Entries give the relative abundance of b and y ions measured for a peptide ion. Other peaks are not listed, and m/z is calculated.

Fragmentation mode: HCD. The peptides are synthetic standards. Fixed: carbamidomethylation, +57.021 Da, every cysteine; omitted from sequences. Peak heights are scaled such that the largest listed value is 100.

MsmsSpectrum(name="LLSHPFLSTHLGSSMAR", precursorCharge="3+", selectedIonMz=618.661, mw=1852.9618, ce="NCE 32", mz_values=[702.359, 608.282, 721.366, 429.716, 814.404, 1046.505, 567.309, 858.425, 580.298, 451.266, 653.832, 227.175, 551.261, 175.119, 996.551, 1403.710, 959.473, 1159.589, 523.756, 464.229, 770.888, 808.472, 623.851, 695.388, 1306.657, 480.240, 895.504, 314.207, 377.197, 1133.610, 652.362, 246.156, 739.394, 695.878, 361.187, 548.319], intensity_values=[100, 82, 47, 14, 14, 12, 12, 12, 12, 11, 10, 9, 8, 8, 7, 7, 7, 6, 5, 4, 4, 3, 3, 3, 3, 3, 2, 2, 2, 1, 1, 1, 1, 1, 1, 1], ion=["y13^2", "y6", "y7", "y8^2", "y15^2", "y10", "b10^2", "y8", "y11^2", "b4", "y12^2", "b2", "y5", "y1", "b9", "y13", "y9", "y11", "y10^2", "y4", "y14^2", "b7", "b11^2", "b6", "y12", "y9^2", "b8", "b3", "y3", "b10", "b12^2", "y2", "b14^2", "b13^2", "y7^2", "b5"])

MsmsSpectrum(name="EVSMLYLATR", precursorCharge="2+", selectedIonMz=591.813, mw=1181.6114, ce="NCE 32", mz_values=[954.508, 623.351, 736.435, 460.288, 867.476, 347.204, 175.119, 229.118, 316.150, 276.167, 1053.576, 447.191], intensity_values=[100, 88, 64, 30, 23, 16, 13, 12, 9, 8, 2, 2], ion=["y8", "y5", "y6", "y4", "y7", "y3", "y1", "b2", "b3", "y2", "y9", "b4"])

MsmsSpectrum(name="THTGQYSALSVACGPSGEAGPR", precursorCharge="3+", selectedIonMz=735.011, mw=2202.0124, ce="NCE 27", mz_values=[827.401, 987.431, 770.379, 1058.468, 385.693, 846.374, 494.219, 1046.490, 523.749, 959.458, 1216.596, 529.738, 414.204, 586.294, 400.230, 608.801, 480.233, 329.193, 717.328, 1145.559, 673.326, 1244.569, 1157.537, 423.691, 1433.648, 1376.626, 775.337, 688.305, 573.283, 239.114, 525.242, 272.172], intensity_values=[100, 93, 70, 66, 37, 29, 27, 27, 26, 26, 20, 19, 18, 15, 14, 14, 13, 12, 10, 10, 10, 9, 8, 8, 7, 7, 6, 6, 6, 5, 4, 3], ion=["y9", "y10", "y8", "y11", "y8^2", "b8", "y10^2", "b10", "b10^2", "b9", "b12", "y11^2", "y9^2", "y6", "y4", "b12^2", "b9^2", "y3", "b14^2", "b11", "y7", "y13", "y12", "b8^2", "b14", "b13", "b7", "b6", "b11^2", "b2", "b5", "y2"])